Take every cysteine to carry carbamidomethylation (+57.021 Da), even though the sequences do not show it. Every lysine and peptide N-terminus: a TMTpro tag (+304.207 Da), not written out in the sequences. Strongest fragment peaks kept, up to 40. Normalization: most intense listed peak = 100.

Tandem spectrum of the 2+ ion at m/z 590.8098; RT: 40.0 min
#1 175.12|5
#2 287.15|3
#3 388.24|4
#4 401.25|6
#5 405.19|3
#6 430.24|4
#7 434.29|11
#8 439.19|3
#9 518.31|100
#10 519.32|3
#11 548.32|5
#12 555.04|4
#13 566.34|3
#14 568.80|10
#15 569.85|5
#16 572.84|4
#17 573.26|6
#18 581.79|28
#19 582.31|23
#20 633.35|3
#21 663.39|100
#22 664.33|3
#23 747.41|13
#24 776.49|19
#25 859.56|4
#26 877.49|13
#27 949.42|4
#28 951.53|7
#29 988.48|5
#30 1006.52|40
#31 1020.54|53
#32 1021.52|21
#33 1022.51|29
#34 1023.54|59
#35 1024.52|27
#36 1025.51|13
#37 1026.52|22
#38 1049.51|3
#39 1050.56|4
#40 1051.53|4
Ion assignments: 175.12 -> y1 +R, 405.19 -> y3 +TE, 518.31 -> y4 +L, 633.35 -> y5 +D, 747.41 -> y6 +N, 434.29 -> b1 +E, 548.32 -> b2 +N, 663.39 -> b3 +D, 776.49 -> b4 +L, 877.49 -> b5 +T, 1006.52 -> b6 +E, 287.15 -> y2-NH3, 388.24 -> y3-NH3, 859.56 -> b5-H2O, 988.48 -> b6-H2O, 581.79 -> precursor-H2O++, 519.32 -> y4 iso1, 664.33 -> b3 iso1
Best hit: ENDLTER 0.99
Formula: C42[13C]7H82N12[15N]2O19; Calculated monoisotopic mass: 1179.6056 Da; Explained intensity: 54%; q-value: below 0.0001; Stretches of unproven order: none

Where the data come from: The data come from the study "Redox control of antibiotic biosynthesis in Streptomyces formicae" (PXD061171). The origin of the sample is Streptomyces formicae. Sample conditions: material: whole-cell biomass; medium: SFM agar; time: 5 days growth. The protease used was trypsin. The fragmentation method was CID, and the measurements were made on Orbitrap Eclipse. Expect fragment mass errors of up to 0.5 m/z.